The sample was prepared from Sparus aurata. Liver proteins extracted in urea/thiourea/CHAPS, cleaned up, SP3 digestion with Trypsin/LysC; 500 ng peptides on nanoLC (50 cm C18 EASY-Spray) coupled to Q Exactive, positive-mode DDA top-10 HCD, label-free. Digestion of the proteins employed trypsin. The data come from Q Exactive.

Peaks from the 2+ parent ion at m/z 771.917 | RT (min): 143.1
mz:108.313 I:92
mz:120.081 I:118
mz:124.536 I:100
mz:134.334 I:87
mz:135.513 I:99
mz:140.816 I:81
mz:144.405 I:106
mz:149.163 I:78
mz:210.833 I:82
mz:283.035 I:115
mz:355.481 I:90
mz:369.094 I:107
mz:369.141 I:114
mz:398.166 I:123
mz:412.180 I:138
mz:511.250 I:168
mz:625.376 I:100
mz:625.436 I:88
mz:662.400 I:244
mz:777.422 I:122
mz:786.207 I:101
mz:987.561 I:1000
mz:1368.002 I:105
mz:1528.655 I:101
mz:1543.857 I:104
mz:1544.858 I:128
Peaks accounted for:
- y5, 662.40
- y6, 777.42
- y8, 987.56
- b4-17, 369.14
- immonium F, 120.08
Matches:
  VGDNGLPLDLIFNR (tentative)
Neutral mass: 1541.819 Da